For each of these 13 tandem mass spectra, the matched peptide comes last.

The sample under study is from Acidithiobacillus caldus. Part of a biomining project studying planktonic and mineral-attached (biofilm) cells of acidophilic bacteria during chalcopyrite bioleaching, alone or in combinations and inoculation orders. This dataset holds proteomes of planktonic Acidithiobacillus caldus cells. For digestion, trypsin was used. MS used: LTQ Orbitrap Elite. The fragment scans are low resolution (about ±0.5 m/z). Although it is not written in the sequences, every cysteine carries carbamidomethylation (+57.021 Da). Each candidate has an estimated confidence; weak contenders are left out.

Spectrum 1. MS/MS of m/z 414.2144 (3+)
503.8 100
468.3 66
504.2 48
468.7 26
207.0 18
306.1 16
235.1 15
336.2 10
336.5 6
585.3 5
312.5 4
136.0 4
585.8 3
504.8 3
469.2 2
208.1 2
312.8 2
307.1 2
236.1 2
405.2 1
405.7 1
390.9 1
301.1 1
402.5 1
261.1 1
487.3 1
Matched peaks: imm(Y) at 136.0, a2 at 207.0, b2 at 235.1, b3 at 306.1, y9(3+) at 336.2, y8(2+) at 468.3, y9(2+) at 503.8, y10(2+) at 585.3
Assignment: AYAPGQHGQRR (0.90)
Chemical formula: C52H81N21O15; Bond coverage: 3 of 10; Order not fixed by the main ion series: P4-R11

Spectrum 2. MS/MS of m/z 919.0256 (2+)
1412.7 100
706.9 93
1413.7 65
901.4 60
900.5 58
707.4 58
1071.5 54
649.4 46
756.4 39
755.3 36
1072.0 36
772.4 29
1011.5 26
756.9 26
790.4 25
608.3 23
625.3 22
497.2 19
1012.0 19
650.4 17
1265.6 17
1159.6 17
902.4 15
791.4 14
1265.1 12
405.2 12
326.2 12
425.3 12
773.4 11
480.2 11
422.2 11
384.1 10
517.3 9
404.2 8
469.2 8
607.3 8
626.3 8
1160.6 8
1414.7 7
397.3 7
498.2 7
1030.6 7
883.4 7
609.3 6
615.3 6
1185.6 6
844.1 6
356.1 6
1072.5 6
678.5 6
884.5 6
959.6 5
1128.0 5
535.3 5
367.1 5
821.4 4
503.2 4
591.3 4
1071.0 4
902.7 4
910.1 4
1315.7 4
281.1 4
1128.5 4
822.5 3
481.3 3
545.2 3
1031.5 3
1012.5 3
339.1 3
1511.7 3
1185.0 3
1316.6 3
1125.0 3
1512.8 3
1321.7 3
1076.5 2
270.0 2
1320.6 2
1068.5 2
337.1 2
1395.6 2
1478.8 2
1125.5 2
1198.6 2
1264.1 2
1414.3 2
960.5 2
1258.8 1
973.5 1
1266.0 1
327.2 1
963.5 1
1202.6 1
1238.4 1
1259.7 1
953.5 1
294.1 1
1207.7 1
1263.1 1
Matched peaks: b3 at 326.2, a4 at 397.3, b4 at 425.3, y9(2+) at 480.2, y5 at 517.3, y13-H2O(2+) at 649.4, b7 at 678.5, y14(2+) at 706.9, y15(2+) at 756.4, parent-H2O(2+) at 910.1, y9 at 959.6, y9 iso1 at 960.5, y10 at 1030.6, y10 iso1 at 1031.5, y11 at 1159.6, y11 iso1 at 1160.6, b12 at 1207.7, y13 at 1315.7, y13 iso1 at 1316.6, b13 at 1320.6, y14 at 1412.7, y14 iso1 at 1413.7, b15 at 1478.8, y15 at 1511.7, y15 iso1 at 1512.8
Assignment: LLVVPGVEADDVIGTLAR (0.99)
Chemical formula: C82H141N21O26; Bond coverage: 9 of 17; Order not fixed by the main ion series: L1-V3, G6-V7, D10-V12, G14-T15, L16-R18

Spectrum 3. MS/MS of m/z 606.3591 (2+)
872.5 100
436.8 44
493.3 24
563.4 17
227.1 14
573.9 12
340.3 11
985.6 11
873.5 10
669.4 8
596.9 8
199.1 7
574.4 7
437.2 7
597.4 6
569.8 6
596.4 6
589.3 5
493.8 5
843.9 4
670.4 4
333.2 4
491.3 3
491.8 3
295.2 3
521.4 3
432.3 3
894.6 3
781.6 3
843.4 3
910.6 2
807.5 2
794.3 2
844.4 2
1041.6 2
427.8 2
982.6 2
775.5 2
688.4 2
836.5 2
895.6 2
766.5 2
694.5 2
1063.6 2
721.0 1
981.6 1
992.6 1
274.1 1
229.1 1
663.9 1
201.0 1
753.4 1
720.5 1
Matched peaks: a2 at 199.1, b2 at 227.1, b3 at 340.3, y8(2+) at 436.8, b4 at 437.2, y9(2+) at 493.3, b7 at 753.4, y8 at 872.5, y8 iso1 at 873.5, y9 at 985.6
Assignment: LIIPSTQGNIR (0.99)
Chemical formula: C53H94N16O16; Bond coverage: 4 of 10; Order not fixed by the main ion series: S5-Q7, G8-R11

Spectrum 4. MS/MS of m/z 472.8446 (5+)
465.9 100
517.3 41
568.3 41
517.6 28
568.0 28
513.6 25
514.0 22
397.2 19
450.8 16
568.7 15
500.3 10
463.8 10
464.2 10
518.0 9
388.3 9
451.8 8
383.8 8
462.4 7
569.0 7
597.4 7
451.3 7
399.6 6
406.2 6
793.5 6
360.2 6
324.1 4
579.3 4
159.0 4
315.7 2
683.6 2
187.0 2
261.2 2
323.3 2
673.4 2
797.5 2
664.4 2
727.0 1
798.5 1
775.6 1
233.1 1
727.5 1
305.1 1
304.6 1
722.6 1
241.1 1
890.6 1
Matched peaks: y3 at 360.2, b7-H2O(2+) at 397.2, b7(2+) at 406.2, y8(2+) at 450.8, y9(2+) at 500.3, y14(3+) at 517.3, b7-H2O at 793.5
Assignment: TRPEPTEPPKVEVSSTQHGQR (0.90)
Chemical formula: C99H162N32O35; Bond coverage: 4 of 20; Order not fixed by the main ion series: T1-E7, P8-E12, S14-H18, G19-R21

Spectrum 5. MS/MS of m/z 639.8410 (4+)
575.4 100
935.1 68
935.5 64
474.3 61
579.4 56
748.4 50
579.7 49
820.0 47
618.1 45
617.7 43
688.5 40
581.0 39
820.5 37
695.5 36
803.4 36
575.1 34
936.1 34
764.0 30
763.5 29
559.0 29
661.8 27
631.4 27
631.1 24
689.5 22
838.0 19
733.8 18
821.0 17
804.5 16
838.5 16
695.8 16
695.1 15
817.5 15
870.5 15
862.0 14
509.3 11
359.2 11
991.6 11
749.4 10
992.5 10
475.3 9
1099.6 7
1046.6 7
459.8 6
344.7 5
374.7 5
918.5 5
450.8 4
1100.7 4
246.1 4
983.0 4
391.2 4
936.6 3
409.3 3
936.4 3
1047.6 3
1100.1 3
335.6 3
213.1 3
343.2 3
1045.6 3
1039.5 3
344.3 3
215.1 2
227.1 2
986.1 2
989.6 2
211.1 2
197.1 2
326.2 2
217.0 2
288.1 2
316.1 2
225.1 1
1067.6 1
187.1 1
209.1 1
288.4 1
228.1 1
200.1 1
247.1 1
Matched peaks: y2 at 246.1, y3 at 359.2, y7(2+) at 409.3, y8(2+) at 459.8, y4 at 474.3, y4 iso1 at 475.3, b13(3+) at 509.3, y5 at 575.4, b15(3+) or y10(2+) at 581.0, b17(3+) at 661.8, y6 at 688.5, y6 iso1 at 689.5, b18(3+) at 695.5, b13(2+) at 763.5, b7 at 803.4, b7 iso1 at 804.5, y7 at 817.5, b14(2+) at 820.0, b15(2+) at 870.5, y8 at 918.5, y16(2+) or b16(2+) at 935.1, b17(2+) at 991.6, b19(2+) at 1099.6
Assignment: YGVDRPDLRNPLELTELTDLAR (0.99)
Chemical formula: C111H182N32O37; Bond coverage: 9 of 21; Order not fixed by the main ion series: Y1-D7, L8-E13, A21-R22

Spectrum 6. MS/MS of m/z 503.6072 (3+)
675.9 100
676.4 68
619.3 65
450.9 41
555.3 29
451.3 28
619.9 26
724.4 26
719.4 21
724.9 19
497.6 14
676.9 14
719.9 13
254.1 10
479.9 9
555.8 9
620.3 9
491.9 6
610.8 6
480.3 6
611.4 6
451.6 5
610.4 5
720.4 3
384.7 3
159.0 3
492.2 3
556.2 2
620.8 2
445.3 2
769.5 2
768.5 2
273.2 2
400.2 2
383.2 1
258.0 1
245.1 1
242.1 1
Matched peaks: b2 at 159.0, b3-H2O at 254.1, y6(2+) at 384.7, b4 at 400.2, y11(3+) at 450.9, y12(3+) at 479.9, y9(2+) at 555.3, y10(2+) at 619.3, y11(2+) at 675.9, y12(2+) at 719.4, b7-NH3 at 724.4, y6 at 768.5
Assignment: ASIQDLIQEQVHK (0.99)
Chemical formula: C65H109N19O22; Bond coverage: 5 of 12; Order not fixed by the main ion series: D5-I7, Q8-K13

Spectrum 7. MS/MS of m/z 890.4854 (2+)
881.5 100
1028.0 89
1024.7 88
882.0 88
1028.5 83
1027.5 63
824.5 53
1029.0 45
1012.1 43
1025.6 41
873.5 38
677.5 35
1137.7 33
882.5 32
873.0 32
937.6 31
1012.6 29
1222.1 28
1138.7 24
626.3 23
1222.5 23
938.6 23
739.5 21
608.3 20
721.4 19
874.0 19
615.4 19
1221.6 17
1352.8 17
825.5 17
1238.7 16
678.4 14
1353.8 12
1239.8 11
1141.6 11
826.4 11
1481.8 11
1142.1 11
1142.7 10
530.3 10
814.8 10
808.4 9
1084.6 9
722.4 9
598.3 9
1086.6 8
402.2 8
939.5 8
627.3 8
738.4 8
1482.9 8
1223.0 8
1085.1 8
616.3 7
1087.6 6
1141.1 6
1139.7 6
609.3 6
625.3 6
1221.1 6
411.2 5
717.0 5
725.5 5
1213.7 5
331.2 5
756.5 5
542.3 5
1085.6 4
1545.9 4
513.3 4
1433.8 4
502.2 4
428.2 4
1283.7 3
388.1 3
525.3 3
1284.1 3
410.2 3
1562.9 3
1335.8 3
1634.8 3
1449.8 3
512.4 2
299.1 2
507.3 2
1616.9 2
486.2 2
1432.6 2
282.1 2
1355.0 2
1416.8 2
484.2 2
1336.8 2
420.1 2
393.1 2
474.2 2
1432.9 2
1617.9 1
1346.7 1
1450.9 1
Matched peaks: y3 at 331.2, y4 at 402.2, b4-H2O at 410.2, b4-NH3 at 411.2, b4 at 428.2, y5-H2O at 512.4, b5-NH3 at 525.3, y5 at 530.3, b5 at 542.3, a6 at 615.4, b6-H2O at 625.3, b6-NH3 at 626.3, b6-NH3 iso1 at 627.3, y6 at 677.5, y6 iso1 at 678.4, b7-H2O at 738.4, b7-NH3 at 739.5, b7 at 756.5, y7 at 824.5, parent-H2O(2+) at 881.5, y8 at 937.6, y8 iso1 at 938.6, y9 at 1024.7, y9 iso1 at 1025.6, b10-NH3 at 1086.6, b10-NH3 iso1 at 1087.6, y10 at 1137.7, y10 iso1 at 1138.7, y11 at 1238.7, y11 iso1 at 1239.8, y12-NH3 at 1335.8, y12-NH3 iso1 at 1336.8, y12 at 1352.8, y12 iso1 at 1353.8, b13 at 1449.8, b13 iso1 at 1450.9, y13 at 1481.8, y13 iso1 at 1482.9, b14-NH3 at 1545.9, b14 at 1562.9, b15-NH3 at 1616.9, b15-NH3 iso1 at 1617.9
Assignment: QGLENTLSLFFQALAK (0.99)
Chemical formula: C82H130N20O24; Bond coverage: 12 of 15; Order not fixed by the main ion series: Q1-L3, A15-K16

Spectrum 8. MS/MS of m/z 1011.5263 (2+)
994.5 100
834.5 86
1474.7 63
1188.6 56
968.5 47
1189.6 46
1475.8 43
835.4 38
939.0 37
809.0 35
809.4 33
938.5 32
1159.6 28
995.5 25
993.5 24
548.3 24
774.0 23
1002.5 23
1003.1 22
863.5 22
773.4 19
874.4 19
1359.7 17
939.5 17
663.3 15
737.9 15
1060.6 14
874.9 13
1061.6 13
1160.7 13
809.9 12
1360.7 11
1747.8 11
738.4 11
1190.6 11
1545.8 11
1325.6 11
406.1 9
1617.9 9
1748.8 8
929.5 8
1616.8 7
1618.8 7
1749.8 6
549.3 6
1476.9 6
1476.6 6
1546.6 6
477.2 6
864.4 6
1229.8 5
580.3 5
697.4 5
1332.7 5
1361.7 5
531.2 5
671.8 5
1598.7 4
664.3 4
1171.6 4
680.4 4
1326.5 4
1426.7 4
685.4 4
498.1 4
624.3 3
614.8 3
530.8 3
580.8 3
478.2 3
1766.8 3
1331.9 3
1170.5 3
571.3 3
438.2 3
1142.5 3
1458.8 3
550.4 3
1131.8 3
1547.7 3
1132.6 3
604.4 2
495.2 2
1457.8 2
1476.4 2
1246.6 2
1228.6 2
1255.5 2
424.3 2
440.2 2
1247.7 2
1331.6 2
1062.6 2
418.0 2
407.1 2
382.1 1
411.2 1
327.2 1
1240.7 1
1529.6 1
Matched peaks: y3 at 406.1, b4 at 424.3, b5 at 495.2, y5 at 548.3, y5 iso1 at 549.3, y6 at 663.3, y6 iso1 at 664.3, b7-NH3 at 680.4, b7 at 697.4, b14(2+) at 737.9, b15(2+) at 773.4, b16(2+) at 809.0, b8 at 834.5, b8 iso1 at 835.4, y8 at 863.5, y8 iso1 at 864.4, b17(2+) at 874.4, b18(2+) at 938.5, parent-H2O(2+) at 1002.5, b10 at 1060.6, b11-NH3 at 1142.5, b11 at 1159.6, b11 iso1 at 1160.7, y11-NH3 at 1171.6, y11 at 1188.6, y11 iso1 at 1189.6, b12-NH3 at 1229.8, b12 at 1246.6, b12 iso1 at 1247.7, y12 at 1325.6, y12 iso1 at 1326.5, b13 at 1359.7, b13 iso1 at 1360.7, y13 at 1426.7, b14-NH3 at 1457.8, b14-NH3 iso1 at 1458.8, b14 at 1474.7, b14 iso1 at 1475.8, b15 at 1545.8, b15 iso1 at 1546.6, b16 at 1616.8, b17 at 1747.8, b17 iso1 at 1748.8, y17 at 1766.8
Assignment: RVPAATTHPEVSIDAAMQK (0.99)
Chemical formula: C86H144N26O28S; Bond coverage: 15 of 18; Order not fixed by the main ion series: R1-V2, P3-A4, P9-E10

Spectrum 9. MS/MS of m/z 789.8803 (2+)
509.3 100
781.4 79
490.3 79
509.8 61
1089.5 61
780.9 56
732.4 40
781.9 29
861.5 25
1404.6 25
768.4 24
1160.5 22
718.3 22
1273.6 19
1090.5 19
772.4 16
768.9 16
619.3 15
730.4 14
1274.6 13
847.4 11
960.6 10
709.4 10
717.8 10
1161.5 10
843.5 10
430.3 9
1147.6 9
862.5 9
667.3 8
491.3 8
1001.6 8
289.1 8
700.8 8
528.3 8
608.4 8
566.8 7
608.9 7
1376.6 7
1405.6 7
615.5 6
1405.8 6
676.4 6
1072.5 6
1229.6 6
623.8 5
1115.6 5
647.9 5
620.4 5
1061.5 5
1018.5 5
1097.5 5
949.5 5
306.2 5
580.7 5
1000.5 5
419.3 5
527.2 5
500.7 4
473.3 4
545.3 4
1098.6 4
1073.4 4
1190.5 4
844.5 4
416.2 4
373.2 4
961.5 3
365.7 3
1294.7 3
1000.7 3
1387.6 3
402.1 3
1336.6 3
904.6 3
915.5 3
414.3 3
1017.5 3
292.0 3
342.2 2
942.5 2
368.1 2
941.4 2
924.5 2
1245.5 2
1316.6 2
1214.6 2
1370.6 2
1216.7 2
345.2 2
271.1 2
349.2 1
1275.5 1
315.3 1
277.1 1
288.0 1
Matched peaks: y2-NH3 at 289.1, y2 at 306.2, y3-NH3 at 402.1, b5-NH3 at 430.3, y4-NH3 at 473.3, y4 at 490.3, y4 iso1 at 491.3, y8(2+) at 509.3, y9(2+) at 566.8, y5 at 619.3, y5 iso1 at 620.4, y10(2+) at 623.8, y11(2+) at 667.3, y12(2+) at 717.8, b7 at 718.3, y6 at 732.4, parent-H2O(2+) at 780.9, y7-H2O at 843.5, b8 at 847.4, y7 at 861.5, y7 iso1 at 862.5, b9-H2O at 942.5, y8-NH3 at 1000.5, y8 at 1017.5, a10 at 1061.5, b10-NH3 at 1072.5, b10-NH3 iso1 at 1073.4, b10 at 1089.5, b10 iso1 at 1090.5, y9-NH3 at 1115.6, b11 at 1160.5, b11 iso1 at 1161.5, y10-NH3 at 1229.6, b12 at 1273.6, b12 iso1 at 1274.6, a13 at 1376.6, b13-NH3 at 1387.6, b13 at 1404.6, b13 iso1 at 1405.6
Assignment: SGTSNDRELEALMR (0.99)
Chemical formula: C62H107N21O25S; Bond coverage: 12 of 13; Order not fixed by the main ion series: S1-G2

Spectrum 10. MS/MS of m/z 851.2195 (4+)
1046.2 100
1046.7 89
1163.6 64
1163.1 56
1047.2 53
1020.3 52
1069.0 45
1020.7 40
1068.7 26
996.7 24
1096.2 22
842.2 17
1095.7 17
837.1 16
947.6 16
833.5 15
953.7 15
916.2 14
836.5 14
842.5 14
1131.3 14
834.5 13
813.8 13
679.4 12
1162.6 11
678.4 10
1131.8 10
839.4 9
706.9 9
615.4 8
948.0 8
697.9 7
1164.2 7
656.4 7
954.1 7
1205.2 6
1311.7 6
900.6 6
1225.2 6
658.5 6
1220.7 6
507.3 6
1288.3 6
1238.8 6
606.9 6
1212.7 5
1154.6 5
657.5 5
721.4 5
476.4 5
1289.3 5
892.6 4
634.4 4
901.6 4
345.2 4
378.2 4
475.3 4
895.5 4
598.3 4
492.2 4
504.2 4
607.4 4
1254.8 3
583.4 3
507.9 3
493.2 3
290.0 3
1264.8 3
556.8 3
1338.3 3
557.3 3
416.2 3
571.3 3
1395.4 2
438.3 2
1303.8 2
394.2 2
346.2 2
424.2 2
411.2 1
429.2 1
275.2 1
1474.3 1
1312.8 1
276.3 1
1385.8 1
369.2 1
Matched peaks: y3 at 345.2, b4-H2O at 378.2, y4 at 416.2, b5-H2O at 507.3, y23(3+) at 836.5, b9 at 895.5, y17(2+) at 916.2, y19(2+) at 1046.2, y30(3+) at 1068.7, y20(2+) at 1095.7, y21(2+) at 1131.3, b12 at 1212.7, b23(2+) at 1238.8, b24(2+) at 1288.3, b13 at 1311.7, b13 iso1 at 1312.8
Assignment: AQPVELADAVFAVPYNEALLHQVVVAQLAGLR (0.90)
Chemical formula: C156H249N41O44; Bond coverage: 10 of 31; Order not fixed by the main ion series: A1-Q2, P3-A9, V10-F11, P14-Y15, N16-V23, V25-L28, G30-R32

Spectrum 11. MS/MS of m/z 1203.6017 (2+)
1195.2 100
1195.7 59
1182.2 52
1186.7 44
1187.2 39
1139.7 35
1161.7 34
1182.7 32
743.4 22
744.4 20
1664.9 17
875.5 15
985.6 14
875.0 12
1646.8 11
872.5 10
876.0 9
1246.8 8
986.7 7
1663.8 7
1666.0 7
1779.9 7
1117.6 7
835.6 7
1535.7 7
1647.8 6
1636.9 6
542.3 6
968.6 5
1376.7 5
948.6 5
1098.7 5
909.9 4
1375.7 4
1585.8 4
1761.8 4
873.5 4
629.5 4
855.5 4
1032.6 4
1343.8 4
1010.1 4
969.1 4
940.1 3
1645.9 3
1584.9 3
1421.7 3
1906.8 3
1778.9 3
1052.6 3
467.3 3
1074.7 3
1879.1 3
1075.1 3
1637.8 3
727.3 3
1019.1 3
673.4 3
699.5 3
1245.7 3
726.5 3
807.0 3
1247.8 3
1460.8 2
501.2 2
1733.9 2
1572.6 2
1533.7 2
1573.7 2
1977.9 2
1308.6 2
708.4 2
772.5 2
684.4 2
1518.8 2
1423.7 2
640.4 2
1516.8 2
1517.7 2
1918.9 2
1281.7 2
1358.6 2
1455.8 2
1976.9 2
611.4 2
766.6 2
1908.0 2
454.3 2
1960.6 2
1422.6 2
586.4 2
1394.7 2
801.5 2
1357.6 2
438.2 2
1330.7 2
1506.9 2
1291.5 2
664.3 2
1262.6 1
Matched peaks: y6 at 629.5, b6-H2O at 640.4, y7-NH3 at 726.5, y7 at 743.4, y8-NH3 at 855.5, y8 at 872.5, y8 iso1 at 873.5, y15(2+) at 875.0, y9 at 985.6, y9 iso1 at 986.7, b9 at 1032.6, y10 at 1098.7, b10 at 1161.7, y11 at 1245.7, b11 at 1308.6, b12 at 1421.7, b12 iso1 at 1422.6, y14-NH3 at 1584.9, b14-H2O at 1645.9, b14-NH3 at 1646.8, b14-NH3 iso1 at 1647.8, b14 at 1663.8
Assignment: EIQTGEFAREFILENQAGTPR (0.99)
Chemical formula: C105H164N30O35; Bond coverage: 8 of 20; Order not fixed by the main ion series: E1-E6, F7-R9, Q16-R21

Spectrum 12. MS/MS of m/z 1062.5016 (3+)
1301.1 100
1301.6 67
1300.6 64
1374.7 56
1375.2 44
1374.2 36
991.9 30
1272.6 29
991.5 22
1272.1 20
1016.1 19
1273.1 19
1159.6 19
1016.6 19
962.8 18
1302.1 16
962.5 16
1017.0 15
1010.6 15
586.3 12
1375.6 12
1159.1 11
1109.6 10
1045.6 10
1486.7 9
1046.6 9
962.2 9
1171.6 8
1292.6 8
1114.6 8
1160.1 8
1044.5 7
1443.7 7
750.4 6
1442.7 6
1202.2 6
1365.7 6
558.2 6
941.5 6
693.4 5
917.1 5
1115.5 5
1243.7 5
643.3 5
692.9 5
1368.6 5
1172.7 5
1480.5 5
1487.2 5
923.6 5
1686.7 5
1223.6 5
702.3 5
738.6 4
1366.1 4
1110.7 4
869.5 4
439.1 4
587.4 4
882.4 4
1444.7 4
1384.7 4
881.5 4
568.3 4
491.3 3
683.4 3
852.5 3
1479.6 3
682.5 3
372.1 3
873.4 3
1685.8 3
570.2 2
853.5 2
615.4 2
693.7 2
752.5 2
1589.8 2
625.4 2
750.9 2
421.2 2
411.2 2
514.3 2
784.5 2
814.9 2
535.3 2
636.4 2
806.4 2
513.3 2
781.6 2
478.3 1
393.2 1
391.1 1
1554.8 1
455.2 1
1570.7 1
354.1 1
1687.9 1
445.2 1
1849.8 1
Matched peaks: b4 at 439.1, y5 at 491.3, b5-H2O at 568.3, b5 at 586.3, b5 iso1 at 587.4, a6 at 615.4, b6-H2O at 625.4, b6 at 643.3, y12(2+) at 692.9, y13(2+) at 750.4, b8 at 869.5, y26(3+) at 962.5, y27(3+) at 991.5, y18(2+) at 1016.1, b20(2+) at 1109.6, y21(2+) at 1159.1, y22(2+) at 1223.6, y23(2+) at 1272.1, y24(2+) at 1300.6, y25(2+) at 1374.2, y12 at 1384.7, y26(2+) at 1442.7, y27(2+) at 1486.7, b16 at 1686.7, b16 iso1 at 1687.9
Assignment: TISHFGPEGNDFAALEDLFRQYGETGTGR (0.99)
Chemical formula: C140H205N39O47; Bond coverage: 12 of 28; Order not fixed by the main ion series: T1-I2, G9-D11, F12-E16, L18-R20, Q21-E24, T25-R29

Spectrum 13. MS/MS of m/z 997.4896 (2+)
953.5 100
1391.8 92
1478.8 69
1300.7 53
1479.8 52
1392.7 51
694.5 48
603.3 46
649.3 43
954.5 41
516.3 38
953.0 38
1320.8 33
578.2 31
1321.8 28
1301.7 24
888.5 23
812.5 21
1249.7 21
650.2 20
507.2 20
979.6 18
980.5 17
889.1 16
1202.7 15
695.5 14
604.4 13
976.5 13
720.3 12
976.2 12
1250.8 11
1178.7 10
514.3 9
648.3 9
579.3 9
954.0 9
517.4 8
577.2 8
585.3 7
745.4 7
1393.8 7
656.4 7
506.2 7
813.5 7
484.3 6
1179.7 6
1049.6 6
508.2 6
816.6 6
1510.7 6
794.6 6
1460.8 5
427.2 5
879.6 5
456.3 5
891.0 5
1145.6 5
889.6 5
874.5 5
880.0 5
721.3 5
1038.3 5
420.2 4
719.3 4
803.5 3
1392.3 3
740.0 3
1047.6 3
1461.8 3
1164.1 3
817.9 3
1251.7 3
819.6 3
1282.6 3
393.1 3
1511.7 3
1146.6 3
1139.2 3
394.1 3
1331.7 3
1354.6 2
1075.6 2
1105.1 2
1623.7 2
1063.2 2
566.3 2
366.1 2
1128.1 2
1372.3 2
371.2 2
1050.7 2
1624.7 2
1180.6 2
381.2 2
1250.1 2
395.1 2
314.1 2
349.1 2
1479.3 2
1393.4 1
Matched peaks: b3 at 371.2, a4 at 456.3, b4 at 484.3, y5 at 516.3, y5 iso1 at 517.4, y6-H2O at 585.3, y6 at 603.3, y6 iso1 at 604.4, y7-H2O at 656.4, b6 at 694.5, b6 iso1 at 695.5, y8 at 745.4, y9 at 816.6, b17(2+) at 888.5, b18(2+) at 953.0, b9 at 1049.6, b9 iso1 at 1050.7, b10 at 1178.7, b10 iso1 at 1179.7, b11 at 1249.7, y13-H2O at 1282.6, y13 at 1300.7, y13 iso1 at 1301.7, b12 at 1320.8, b12 iso1 at 1321.8, b13 at 1391.8, b14-H2O at 1460.8, b14 at 1478.8, y15 at 1510.7, y15 iso1 at 1511.7
Assignment: DVRLPLPEEEAAASPEAEA (0.99)
Chemical formula: C85H136N22O33; Bond coverage: 11 of 18; Order not fixed by the main ion series: D1-R3, P5-L6, P7-E9, P15-A17